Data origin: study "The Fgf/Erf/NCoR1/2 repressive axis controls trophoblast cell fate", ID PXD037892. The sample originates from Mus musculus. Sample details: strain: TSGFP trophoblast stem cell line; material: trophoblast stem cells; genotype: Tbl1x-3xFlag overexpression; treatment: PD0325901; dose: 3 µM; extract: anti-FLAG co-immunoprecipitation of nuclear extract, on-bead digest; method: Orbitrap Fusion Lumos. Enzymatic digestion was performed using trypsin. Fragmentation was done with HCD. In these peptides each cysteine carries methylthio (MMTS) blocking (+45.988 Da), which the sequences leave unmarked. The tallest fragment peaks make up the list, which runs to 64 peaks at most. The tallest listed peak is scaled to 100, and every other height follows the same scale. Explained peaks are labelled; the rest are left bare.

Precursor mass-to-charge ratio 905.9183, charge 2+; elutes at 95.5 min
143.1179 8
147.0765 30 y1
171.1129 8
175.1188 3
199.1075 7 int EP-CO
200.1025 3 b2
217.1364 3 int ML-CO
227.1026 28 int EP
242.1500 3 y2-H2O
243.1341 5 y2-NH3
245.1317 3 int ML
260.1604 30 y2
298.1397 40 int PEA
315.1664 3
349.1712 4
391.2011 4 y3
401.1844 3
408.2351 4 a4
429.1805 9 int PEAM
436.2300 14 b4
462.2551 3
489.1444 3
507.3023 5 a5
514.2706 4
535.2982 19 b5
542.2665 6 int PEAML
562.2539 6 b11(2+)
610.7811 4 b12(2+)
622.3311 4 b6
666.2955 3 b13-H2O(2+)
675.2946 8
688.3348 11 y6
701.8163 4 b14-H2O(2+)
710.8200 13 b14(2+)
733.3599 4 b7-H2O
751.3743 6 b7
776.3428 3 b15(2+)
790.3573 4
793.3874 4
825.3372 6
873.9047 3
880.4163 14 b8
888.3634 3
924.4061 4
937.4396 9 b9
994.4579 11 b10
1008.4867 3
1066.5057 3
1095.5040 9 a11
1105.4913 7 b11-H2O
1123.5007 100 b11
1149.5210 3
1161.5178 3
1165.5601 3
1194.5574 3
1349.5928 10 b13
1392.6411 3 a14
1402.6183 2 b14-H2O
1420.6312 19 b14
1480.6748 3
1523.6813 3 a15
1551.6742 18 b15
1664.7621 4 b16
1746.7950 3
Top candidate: AQVHVSEEGGEPEAMLQ
Reliability: confident
Runners-up: none found
Monoisotopic mass: 1809.8203 Da
Mass error: +0.9 ppm
Intensity explained: 84%
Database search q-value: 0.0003
Protein match: Gelsolin (Gsn, P13020)
Position in protein: 254-270
Taxon: Mus musculus
Neutral mass: 1809.822 Da
Specificity: one end was not made by the enzyme
Stretches of unproven order: A1-Q2, V3-H4